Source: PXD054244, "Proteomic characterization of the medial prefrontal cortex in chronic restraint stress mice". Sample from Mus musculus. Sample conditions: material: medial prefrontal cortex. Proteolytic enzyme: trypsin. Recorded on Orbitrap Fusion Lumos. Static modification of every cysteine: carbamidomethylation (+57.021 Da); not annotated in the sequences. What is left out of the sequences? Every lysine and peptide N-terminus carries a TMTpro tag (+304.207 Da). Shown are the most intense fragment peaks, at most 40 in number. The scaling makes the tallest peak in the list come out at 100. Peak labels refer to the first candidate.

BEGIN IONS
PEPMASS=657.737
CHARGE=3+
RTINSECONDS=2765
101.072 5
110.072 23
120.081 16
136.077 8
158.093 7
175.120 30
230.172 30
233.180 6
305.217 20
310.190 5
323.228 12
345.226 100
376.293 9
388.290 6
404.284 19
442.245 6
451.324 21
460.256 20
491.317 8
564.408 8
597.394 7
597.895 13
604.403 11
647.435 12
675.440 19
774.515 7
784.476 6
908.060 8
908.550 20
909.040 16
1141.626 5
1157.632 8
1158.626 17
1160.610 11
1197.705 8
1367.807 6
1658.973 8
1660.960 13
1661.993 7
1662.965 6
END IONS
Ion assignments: 175.120 = y1 +R | 345.226 = y3 +GL | 460.256 = y4 +D | 1197.705 = y8 | 1367.807 = y10 +AV | 404.284 = b1 +V | 491.317 = b2 +S | 604.403 = b3 +L | 675.440 = b4 +A | 774.515 = b5 +V | 158.093 = y1-NH3 | 442.245 = y4-H2O | 376.293 = a1 | 120.081 = imm F | 305.217 = tag ion
Shortlist: {"VSLAVSAFKDGLR": "99%"}
Molecular formula: C77[13C]14H153N19[15N]4O24 | Bonds covered: 8 of 12 | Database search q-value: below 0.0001 | Neutral mass: 1970.189 Da | Order taken from the database: S6-K9, G11-L12